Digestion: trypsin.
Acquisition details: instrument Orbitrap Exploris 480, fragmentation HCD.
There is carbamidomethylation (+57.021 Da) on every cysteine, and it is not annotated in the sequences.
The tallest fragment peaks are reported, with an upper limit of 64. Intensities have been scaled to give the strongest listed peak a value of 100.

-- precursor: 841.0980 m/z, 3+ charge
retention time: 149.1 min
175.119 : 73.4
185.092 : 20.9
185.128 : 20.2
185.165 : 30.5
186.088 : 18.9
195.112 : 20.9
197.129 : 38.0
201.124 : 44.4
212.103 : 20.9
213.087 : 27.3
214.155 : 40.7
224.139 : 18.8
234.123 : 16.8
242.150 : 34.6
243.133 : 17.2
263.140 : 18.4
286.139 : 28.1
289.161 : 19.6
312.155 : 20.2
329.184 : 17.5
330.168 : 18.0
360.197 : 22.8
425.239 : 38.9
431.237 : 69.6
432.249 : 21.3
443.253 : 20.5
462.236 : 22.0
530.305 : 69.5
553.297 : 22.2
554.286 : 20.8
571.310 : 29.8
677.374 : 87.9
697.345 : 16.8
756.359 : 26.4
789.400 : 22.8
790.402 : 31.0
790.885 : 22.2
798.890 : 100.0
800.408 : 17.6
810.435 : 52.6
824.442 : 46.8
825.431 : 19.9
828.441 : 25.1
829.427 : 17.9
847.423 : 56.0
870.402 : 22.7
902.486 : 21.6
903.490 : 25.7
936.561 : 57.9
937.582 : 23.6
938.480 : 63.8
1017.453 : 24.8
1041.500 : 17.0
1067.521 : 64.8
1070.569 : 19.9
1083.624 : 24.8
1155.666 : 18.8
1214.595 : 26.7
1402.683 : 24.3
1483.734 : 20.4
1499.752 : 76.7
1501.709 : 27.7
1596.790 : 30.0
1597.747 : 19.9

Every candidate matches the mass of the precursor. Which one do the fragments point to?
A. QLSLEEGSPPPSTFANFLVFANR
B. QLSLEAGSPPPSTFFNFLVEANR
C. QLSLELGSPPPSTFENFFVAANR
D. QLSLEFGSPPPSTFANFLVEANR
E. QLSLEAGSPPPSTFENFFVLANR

(C)
The number of matched b and y ions is 6 for A, 6 for B, 19 for C, 6 for D and 6 for E.

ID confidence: 99%
Explained peaks:
- y1+, 175.12
- y2+, 289.16
- y3+, 360.20
- y4+, 431.24
- y5+, 530.31
- y6+, 677.37
- y7+, 824.44
- y8+, 938.48
- y9+, 1067.52
- y10+, 1214.60
- y12+, 1402.68
- y13+, 1499.75
- y14+, 1596.79
- y14++, 798.89
- y15++, 847.42
- b2+, 242.15
- b3+, 329.18
- b5+, 571.31
- b8+, 828.44
- b2-H2O+, 224.14
- b3-NH3+, 312.16
- b4-NH3+, 425.24
- b5-H2O+, 553.30
- b5-NH3+, 554.29
- b8-H2O+, 810.44
- a2+, 214.16
- internal-SP, 185.09
- internal-AN, 186.09
- internal-PP, 195.11
- internal-LS, 201.12
- internal-LE, 243.13
- internal-PST, 286.14
- internal-SLE, 330.17
- internal-LSLE, 443.25